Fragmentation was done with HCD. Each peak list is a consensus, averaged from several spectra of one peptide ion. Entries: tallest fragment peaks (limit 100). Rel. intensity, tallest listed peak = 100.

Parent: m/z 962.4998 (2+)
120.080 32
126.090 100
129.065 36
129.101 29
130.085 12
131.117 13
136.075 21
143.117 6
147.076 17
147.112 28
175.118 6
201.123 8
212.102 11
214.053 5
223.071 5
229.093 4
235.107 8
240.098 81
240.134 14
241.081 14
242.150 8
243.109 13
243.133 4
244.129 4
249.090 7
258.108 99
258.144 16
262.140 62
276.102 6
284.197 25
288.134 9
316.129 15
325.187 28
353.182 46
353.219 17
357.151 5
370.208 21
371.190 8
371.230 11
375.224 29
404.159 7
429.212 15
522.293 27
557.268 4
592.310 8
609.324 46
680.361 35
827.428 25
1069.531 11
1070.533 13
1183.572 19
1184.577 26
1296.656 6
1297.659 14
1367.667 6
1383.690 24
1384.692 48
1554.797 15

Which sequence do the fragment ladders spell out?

Taking the precursor at m/z 962.4998 with its charge of 2+, we get a neutral mass of 1922.985 Da.

Beginning at water plus a proton (19.018), read the y ions from the C-terminus:
y1 147.112: +128.094 = K
y2 262.140: +115.028 = D
y3 375.224: +113.084 = L/I
y4 522.293: +147.069 = F
y5 609.324: +87.031 = S
y6 680.361: +71.037 = A
y7 827.428: +147.067 = F
y9 1069.531: +242.103 = a gap that may be N + Q (this step gives no order)
y10 1183.572: +114.041 = N
y11 1296.656: +113.084 = L/I
MH+ minus the last y ion: 627.34 = an unread stretch

b-ion series, N-terminus onward, starting at 1.007 (a proton):
b2 258.108: +257.101 = a gap that may be A + W, or E + Q (this step gives no order)
b3 371.190: +113.082 = L/I

b 371.190 plus y 1296.656 differs from the neutral mass plus two protons by 257.15 = a gap that may be E + K, or R + T (this step gives no order)

That gives <gap 257.101>L<gap 257.15>LN<gap 242.103>FASFLDK; these steps do not settle the rest. Each L may be isoleucine.

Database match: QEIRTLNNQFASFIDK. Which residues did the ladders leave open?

QE accounts for the 257.101 gap (calc. 257.101).
RT accounts for the 257.15 gap (calc. 257.149).
NQ accounts for the 242.103 gap (calc. 242.102).
The whole peptide comes to 1922.985 Da, against 1922.985 measured.

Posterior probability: 0.98
Marked peaks:
258.108	b2
240.098	b2-H2O
262.140	y2
1384.692	b12-H2O
609.324	y5
353.182	b3-H2O
680.361	y6
120.080	imm. F
375.224	y3
129.101	y1-H2O
147.112	y1
522.293	y4
1184.577	y10 iso1
827.428	y7
1183.572	y10
1297.659	b11-H2O
241.081	b2-NH3
1070.533	y9 iso1
243.109	int(NQ)
130.085	y1-NH3
1069.531	y9
371.190	b3
235.107	int(SF)
1296.656	y11
357.151	int(NNQ)
243.133	int(EI)
244.129	y2-H2O
229.093	int(NN)